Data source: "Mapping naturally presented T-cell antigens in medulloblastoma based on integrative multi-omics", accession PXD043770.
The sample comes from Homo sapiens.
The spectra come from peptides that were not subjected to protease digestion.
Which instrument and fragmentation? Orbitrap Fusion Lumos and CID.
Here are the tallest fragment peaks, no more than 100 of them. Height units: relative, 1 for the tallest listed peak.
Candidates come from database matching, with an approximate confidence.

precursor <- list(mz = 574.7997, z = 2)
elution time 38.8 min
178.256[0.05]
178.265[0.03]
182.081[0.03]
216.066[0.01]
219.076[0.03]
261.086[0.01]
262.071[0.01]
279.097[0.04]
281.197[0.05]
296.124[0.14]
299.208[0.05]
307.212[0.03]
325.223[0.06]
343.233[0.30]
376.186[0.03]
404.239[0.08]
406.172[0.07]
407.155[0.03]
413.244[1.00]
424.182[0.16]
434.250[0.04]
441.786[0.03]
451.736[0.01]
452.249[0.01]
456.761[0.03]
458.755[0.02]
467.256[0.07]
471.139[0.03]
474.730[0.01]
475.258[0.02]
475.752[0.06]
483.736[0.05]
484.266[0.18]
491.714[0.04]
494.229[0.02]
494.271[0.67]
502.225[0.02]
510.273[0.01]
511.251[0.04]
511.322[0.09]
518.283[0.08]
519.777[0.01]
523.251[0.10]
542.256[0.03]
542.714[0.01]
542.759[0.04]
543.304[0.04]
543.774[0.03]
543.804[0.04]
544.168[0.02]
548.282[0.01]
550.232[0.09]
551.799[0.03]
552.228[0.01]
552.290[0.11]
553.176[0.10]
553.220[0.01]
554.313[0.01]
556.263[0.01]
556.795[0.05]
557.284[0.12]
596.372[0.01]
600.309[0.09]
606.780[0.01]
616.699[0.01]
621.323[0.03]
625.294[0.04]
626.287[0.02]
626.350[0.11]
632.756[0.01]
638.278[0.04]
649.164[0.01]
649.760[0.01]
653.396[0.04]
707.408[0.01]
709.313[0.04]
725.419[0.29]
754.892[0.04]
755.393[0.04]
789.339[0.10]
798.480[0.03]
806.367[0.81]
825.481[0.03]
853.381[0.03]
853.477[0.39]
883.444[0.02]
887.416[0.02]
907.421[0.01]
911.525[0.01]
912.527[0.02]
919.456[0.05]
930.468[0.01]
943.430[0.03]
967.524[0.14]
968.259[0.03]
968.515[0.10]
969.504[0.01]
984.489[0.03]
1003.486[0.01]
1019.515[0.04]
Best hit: KTLPADVQNY (prob. 99%)
PTMs: none
Chemical formula: C51H81N13O17
Theoretical neutral mass: 1147.5873 Da
Mass error: -2.2 ppm
Cleavages seen: 8 of 9
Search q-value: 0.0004
Source protein: Protein SCAF11 (SCAF11, Q99590)
Species: Homo sapiens
Measured neutral mass: 1147.585 Da
Residues the ladder does not order: K1-T2
Marked peaks:
y7: 806.367
b8: 853.477
b3: 343.233
b7: 725.419
b9++: 484.266
y3: 424.182
y2: 296.124
b9: 967.524
b6: 626.350
y7-NH3: 789.339
y4: 523.251
b5: 511.322
y3-H2O: 406.172
b3-H2O: 325.223
b9-NH3++: 475.752
y8: 919.456
y2-NH3: 279.097
int(PADVQ): 511.251
y5: 638.278
int(PADVQN): 625.294
y6: 709.313
y1: 182.081
y3-NH3: 407.155
a8: 825.481
b9-H2O++: 475.258
b7-H2O: 707.408